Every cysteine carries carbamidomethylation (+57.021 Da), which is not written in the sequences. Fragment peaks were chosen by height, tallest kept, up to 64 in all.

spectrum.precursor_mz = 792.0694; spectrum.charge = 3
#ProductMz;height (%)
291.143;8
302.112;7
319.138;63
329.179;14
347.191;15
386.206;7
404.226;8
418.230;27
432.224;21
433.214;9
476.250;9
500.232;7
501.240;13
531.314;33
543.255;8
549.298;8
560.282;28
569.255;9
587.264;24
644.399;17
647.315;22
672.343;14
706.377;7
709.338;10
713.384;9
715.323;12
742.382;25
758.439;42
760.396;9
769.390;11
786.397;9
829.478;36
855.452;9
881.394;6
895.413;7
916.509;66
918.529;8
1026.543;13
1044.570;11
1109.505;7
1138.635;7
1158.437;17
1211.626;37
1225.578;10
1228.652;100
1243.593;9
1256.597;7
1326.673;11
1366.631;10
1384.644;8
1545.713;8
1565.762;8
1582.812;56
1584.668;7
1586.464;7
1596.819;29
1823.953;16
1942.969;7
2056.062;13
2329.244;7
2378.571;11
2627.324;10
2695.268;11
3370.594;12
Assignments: 291.143 [a3] | 302.112 [b3-NH3] | 319.138 [b3] | 329.179 [y3-H2O] | 347.191 [y3] | 386.206 [internal-SANL] | 404.226 [a4] | 418.230 [y4] | 432.224 [b4] | 476.250 [internal-FIQS] | 500.232 [internal-LK(fo)DD] | 531.314 [y5] | 543.255 [b5-NH3] | 560.282 [b5] | 644.399 [y6] | 647.315 [b6] | 672.343 [y13^2] | 742.382 [b7-H2O] | 758.439 [y7] | 760.396 [b7] | 786.397 [prec-NH3^3] | 829.478 [y8] | 916.509 [y9] | 1044.570 [y10] | 1211.626 [y12-NH3] | 1225.578 [b11-H2O] | 1228.652 [y12] | 1243.593 [b11] | 1545.713 [b14] | 1942.969 [y18] | 2056.062 [y19]
Top hit: NGFIQSLK(fo)DDPSQSANLLAEAK, highly likely
Mods: formylation on K8; Chemical formula: C102H164N28O37; Monoisotopic mass: 2373.1812 Da; Matched intensity: 64%; Bonds covered: 16 of 21; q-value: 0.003; Source protein: Immunoglobulin G-binding protein A (spa, P38507); Protein's organism: Staphylococcus aureus; Observed mass: 2373.186 Da; Order taken from the database: N1-F3, K8-D9, E20-K22

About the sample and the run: The analysed material came from Homo sapiens. Sample details: strain: Caco-2; material: cells. Proteins were cut into peptides with trypsin. Instrument = Q Exactive. Charge deconvolution was applied to those fragments whose charge was readable.